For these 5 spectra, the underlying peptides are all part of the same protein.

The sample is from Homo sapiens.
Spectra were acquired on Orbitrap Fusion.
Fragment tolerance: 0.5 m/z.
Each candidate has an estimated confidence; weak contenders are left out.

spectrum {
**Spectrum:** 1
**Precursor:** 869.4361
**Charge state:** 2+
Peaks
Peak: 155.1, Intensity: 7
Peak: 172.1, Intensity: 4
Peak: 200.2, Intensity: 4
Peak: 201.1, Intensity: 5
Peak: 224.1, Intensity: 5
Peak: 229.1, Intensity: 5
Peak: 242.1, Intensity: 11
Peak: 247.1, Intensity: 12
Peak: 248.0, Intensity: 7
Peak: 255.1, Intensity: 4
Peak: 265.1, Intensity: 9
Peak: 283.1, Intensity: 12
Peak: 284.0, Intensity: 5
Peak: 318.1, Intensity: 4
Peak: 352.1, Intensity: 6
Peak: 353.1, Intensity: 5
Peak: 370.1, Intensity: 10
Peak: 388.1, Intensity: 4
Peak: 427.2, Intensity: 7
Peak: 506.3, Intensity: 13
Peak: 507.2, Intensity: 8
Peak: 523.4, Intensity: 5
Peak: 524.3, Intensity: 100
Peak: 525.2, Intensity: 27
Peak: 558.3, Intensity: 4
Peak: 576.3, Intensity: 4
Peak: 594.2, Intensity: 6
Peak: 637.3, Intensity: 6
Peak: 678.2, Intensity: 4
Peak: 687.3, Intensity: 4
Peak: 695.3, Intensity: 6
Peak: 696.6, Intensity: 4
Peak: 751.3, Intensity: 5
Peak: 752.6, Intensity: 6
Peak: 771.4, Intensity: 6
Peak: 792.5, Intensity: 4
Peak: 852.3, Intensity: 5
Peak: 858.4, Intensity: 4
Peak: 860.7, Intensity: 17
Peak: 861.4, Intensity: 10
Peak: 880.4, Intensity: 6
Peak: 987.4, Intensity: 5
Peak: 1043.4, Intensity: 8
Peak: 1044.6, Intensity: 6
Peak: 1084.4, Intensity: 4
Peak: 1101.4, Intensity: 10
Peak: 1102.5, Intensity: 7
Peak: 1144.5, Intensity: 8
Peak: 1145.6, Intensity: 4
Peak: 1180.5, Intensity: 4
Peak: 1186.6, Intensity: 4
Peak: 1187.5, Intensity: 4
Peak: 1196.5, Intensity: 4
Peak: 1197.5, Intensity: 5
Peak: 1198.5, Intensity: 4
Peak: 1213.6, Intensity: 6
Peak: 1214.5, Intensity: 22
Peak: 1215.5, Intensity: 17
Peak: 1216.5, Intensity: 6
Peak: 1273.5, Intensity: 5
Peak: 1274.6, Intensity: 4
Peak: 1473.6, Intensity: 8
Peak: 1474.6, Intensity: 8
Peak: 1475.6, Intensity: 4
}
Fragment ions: y1 +K[Label:13C(6)15N(2)] at 155.1, y2 +S at 242.1, y3 +Q at 370.1, y4 +G at 427.2, y5 +P at 524.3, y6 +I at 637.3, y7 +N at 751.3, y8 +E at 880.4, y9 +Y at 1043.4, y10 +T at 1144.5, y11 +E at 1273.5, y13 +AE at 1473.6, b2 +K[Label:13C(6)15N(2)]Q at 265.1, b5 +AEE at 594.2, b6 +T at 695.3, b7 +Y at 858.4, b8 +E at 987.4, b9 +N at 1101.4, b10 +I at 1214.5, y2-H2O at 224.1, y3-H2O at 352.1, y5-H2O at 506.3, b2-H2O at 247.1, b3-H2O at 318.1, b5-H2O at 576.3, b6-NH3 at 678.2, b9-NH3 at 1084.4, b10-H2O at 1196.5, b10-NH3 at 1197.5, a10 at 1186.6, precursor-H2O++ at 860.7, precursor-NH3++ at 861.4, y5 isotope at 525.2, y9 isotope at 1044.6, b9 isotope at 1102.5, y10 isotope at 1145.6, b10-NH3 isotope at 1198.5, b10 isotope at 1215.5, y11 isotope at 1274.6, y13 isotope at 1474.6
Putative peptide: K[Label:13C(6)15N(2)]QAEETYENIPGQSK[Label:13C(6)15N(2)] - 0.99

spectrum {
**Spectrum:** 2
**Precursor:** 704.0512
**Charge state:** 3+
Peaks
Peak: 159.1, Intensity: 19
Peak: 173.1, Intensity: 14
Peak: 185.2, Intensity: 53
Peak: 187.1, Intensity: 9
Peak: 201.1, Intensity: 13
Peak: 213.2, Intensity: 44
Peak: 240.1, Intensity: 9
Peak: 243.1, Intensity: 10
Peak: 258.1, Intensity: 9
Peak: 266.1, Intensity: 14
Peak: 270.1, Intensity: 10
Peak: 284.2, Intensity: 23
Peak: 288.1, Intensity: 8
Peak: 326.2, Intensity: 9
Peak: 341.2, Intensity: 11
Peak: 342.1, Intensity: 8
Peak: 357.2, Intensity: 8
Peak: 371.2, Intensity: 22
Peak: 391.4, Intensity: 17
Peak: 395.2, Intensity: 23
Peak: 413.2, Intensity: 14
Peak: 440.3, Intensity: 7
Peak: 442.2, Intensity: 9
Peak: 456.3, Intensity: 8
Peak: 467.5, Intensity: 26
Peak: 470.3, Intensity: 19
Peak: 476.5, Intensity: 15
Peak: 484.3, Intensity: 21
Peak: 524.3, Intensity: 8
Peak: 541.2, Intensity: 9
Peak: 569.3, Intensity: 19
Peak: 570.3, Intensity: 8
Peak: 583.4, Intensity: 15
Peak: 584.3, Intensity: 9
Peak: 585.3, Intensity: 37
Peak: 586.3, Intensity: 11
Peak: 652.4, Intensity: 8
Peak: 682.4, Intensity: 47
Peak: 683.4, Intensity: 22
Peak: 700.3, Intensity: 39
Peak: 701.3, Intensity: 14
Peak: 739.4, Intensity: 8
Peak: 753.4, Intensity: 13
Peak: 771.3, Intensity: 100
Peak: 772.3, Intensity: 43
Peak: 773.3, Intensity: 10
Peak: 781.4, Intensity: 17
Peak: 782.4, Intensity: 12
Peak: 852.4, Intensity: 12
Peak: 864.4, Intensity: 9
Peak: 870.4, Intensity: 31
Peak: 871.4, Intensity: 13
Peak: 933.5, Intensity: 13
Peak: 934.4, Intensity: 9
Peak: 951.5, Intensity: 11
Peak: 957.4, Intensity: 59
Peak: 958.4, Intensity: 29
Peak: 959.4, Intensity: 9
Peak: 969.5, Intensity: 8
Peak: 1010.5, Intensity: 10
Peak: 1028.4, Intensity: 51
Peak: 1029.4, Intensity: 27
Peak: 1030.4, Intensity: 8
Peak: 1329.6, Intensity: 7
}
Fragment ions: y2 +EK[Label:13C(6)15N(2)] at 284.2, y3 +E at 413.2, y4 +A at 484.3, y5 +T at 585.3, y6 +D at 700.3, y7 +A at 771.3, y8 +V at 870.4, y9 +S at 957.4, y10 +A at 1028.4, y13 +TSI at 1329.6, b2 +LV at 213.2, b3 +L at 326.2, b5 +EQ at 583.4, b6 +V at 682.4, b7 +V at 781.4, b7++ at 391.4, b9 +TS at 969.5, y2-H2O at 266.1, y3-H2O at 395.2, y7-H2O at 753.4, y8-H2O at 852.4, y10-H2O at 1010.5, b8-H2O at 864.4, b9-H2O at 951.5, a2 at 185.2, y5 isotope at 586.3, b6 isotope at 683.4, y6 isotope at 701.3, y7 isotope at 772.3, y8 isotope at 871.4, y9 isotope at 958.4, y10 isotope at 1029.4
Putative peptide: LVLEQVVTSIASVADTAEEK[Label:13C(6)15N(2)] - 0.99

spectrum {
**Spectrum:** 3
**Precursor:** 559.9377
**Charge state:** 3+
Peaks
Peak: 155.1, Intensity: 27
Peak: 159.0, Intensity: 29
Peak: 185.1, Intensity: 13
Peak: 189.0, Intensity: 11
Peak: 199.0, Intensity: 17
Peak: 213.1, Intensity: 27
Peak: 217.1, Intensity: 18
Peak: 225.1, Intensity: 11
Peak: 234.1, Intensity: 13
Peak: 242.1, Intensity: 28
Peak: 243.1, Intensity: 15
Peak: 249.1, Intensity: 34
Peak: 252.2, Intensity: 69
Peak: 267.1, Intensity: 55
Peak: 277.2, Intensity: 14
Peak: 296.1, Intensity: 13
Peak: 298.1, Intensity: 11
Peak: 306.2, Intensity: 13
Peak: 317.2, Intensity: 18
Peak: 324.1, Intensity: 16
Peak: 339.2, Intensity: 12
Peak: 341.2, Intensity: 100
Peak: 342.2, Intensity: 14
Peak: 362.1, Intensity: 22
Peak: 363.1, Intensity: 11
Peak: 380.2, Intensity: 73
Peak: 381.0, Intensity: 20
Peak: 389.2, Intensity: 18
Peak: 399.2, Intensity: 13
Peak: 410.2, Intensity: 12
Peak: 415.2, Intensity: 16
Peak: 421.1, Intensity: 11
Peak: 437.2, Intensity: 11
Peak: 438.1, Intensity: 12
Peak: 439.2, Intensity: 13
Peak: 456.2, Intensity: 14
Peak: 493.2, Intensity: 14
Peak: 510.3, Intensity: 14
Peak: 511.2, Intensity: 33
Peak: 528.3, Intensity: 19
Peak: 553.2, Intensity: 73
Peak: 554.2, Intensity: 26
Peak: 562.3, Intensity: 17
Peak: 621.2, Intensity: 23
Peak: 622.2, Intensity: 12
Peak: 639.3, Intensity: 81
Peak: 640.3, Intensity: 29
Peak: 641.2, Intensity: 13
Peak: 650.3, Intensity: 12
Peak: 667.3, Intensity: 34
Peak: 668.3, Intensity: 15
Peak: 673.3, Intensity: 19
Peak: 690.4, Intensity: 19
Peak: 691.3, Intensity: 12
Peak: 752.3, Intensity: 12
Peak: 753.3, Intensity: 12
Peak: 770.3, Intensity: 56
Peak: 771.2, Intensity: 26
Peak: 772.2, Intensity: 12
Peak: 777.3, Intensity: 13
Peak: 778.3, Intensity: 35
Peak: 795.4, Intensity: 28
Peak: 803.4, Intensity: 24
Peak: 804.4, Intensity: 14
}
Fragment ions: y1 +K[Label:13C(6)15N(2)] at 155.1, y2 +W at 341.2, y3 +D at 456.2, y4 +P at 553.2, y5 +N at 667.3, y6 +Q at 795.4, b2 +EH at 267.1, b3 +I at 380.2, b4 +M at 511.2, b5 +Q at 639.3, b6 +M at 770.3, y2-NH3 at 324.1, y3-NH3 at 439.2, b2-H2O at 249.1, b3-H2O at 362.1, b4-H2O at 493.2, b5-H2O at 621.2, b6-H2O at 752.3, y5-NH3 or y10++ at 650.3, Imm-W at 159.0, b3 isotope at 381.0, y4 isotope at 554.2, b5 isotope at 640.3, y5 isotope at 668.3, b6 isotope at 771.2
Putative peptide: EHIMQMLQNPDWK[Label:13C(6)15N(2)] - 0.99

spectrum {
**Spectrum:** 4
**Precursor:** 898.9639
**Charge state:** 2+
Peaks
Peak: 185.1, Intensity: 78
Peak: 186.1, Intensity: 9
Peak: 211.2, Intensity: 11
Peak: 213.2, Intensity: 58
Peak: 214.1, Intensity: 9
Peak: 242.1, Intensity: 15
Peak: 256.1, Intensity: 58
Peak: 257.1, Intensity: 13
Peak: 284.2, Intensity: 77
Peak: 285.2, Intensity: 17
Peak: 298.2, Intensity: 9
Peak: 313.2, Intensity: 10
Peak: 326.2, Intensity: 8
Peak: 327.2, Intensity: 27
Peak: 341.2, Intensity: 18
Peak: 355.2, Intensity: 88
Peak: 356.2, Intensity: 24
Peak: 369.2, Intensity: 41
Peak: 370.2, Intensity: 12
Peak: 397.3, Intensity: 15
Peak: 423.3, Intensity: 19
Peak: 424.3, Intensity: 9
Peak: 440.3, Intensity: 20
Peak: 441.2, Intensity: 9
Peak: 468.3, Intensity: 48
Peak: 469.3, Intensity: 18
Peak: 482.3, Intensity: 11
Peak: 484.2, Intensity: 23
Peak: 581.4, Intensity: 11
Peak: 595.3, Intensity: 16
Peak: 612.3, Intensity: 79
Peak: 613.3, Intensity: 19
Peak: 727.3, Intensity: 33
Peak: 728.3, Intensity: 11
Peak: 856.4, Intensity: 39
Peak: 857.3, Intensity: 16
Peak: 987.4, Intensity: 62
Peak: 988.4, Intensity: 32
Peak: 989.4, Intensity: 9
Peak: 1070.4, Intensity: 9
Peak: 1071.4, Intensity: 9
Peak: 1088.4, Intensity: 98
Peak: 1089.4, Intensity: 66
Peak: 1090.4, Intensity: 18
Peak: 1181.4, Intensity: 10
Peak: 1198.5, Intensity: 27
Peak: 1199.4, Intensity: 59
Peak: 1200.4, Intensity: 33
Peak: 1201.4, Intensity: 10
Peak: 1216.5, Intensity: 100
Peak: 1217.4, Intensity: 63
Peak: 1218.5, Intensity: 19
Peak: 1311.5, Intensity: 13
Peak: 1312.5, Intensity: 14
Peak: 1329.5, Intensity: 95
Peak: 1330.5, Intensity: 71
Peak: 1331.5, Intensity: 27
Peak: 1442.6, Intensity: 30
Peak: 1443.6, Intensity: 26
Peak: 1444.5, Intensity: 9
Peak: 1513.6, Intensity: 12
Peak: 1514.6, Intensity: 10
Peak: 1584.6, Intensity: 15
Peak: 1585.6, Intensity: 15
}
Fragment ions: y2 +QR[Label:13C(6)15N(4)] at 313.2, y4 +GN at 484.2, y5 +Q at 612.3, y6 +D at 727.3, y7 +E at 856.4, y8 +M at 987.4, y9 +T at 1088.4, y10 +Q at 1216.5, y11 +L at 1329.5, y12 +L at 1442.6, y13 +A at 1513.6, b2 +VI at 213.2, b3 +A at 284.2, b4 +A at 355.2, b5 +L at 468.3, b6 +L at 581.4, y5-NH3 at 595.3, y9-NH3 at 1071.4, y10-H2O at 1198.5, y11-H2O at 1311.5, y11-NH3 at 1312.5, a3 at 256.1, a4 at 327.2, a5 at 440.3, y1 or a2 at 185.1, y9-H2O or b10 at 1070.4, b4 isotope at 356.2, b5 isotope at 469.3, y5 isotope at 613.3, y6 isotope at 728.3, y7 isotope at 857.3, y8 isotope at 988.4, y9 isotope at 1089.4, y10 isotope at 1217.4, y11 isotope at 1330.5, y12 isotope at 1443.6, y13 isotope at 1514.6
Putative peptide: VIAALLQTMEDQGNQR[Label:13C(6)15N(4)] - 0.99

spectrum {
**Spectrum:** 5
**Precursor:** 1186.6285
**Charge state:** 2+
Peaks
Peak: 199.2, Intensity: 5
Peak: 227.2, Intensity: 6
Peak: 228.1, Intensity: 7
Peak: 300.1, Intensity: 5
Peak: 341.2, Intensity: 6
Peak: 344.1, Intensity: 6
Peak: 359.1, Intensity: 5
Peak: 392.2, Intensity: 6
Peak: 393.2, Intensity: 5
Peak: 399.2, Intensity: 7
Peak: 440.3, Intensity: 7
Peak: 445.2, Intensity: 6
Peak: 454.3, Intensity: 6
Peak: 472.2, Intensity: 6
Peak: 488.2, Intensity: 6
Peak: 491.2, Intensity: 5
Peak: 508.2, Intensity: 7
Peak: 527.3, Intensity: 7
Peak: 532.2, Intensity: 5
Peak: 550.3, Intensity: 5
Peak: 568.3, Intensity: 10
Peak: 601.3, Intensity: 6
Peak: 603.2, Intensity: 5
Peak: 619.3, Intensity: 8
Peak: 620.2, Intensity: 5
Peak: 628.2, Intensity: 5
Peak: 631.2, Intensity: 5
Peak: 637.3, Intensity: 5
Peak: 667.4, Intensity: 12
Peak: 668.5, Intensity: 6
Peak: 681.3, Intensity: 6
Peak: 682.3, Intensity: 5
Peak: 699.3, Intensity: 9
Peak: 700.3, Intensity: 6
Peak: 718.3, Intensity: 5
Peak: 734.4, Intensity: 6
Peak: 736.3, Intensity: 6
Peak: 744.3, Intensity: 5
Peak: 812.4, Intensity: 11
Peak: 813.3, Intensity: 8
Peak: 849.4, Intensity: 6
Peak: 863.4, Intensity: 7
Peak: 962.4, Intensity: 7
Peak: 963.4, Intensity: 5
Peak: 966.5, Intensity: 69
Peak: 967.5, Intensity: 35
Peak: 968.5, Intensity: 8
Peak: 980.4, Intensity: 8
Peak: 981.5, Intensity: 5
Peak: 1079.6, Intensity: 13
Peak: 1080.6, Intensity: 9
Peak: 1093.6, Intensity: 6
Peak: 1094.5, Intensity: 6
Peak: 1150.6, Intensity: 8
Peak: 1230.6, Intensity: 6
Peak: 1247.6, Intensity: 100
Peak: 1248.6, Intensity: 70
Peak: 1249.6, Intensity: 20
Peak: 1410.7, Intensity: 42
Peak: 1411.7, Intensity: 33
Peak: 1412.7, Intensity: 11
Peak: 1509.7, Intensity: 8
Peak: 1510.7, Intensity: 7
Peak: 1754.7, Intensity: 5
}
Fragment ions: y4 at 440.3, y5 +Q at 568.3, y6 +V at 667.4, y9 +PSD at 966.5, y10 +L at 1079.6, y11 +A at 1150.6, y12 +P at 1247.6, y13 +Y at 1410.7, y14 +V at 1509.7, b2 +LL at 227.2, b5 +SSA at 472.2, b6 +F at 619.3, b7 +D at 734.4, b8 +E at 863.4, b9 +V at 962.4, y5-H2O at 550.3, y12-NH3 at 1230.6, b5-H2O at 454.3, b6-H2O at 601.3, a2 at 199.2, y6 isotope at 668.5, b9 isotope at 963.4, y9 isotope at 967.5, y10 isotope at 1080.6, y12 isotope at 1248.6, y13 isotope at 1411.7, y14 isotope at 1510.7
Putative peptide: LLSSAFDEVYPALPSDVQTAIK[Label:13C(6)15N(2)] - 0.99

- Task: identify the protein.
  Importin-5 (IPO5, O00410).

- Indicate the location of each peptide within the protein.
  KQAEETYENIPGQSK (27-41), LLSSAFDEVYPALPSDVQTAIK (69-90), EHIMQMLQNPDWK (361-373), VIAALLQTMEDQGNQR (442-457), LVLEQVVTSIASVADTAEEK (507-526).

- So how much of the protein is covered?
  The peptides cover 86 of the 1097 residues, i.e. 8%.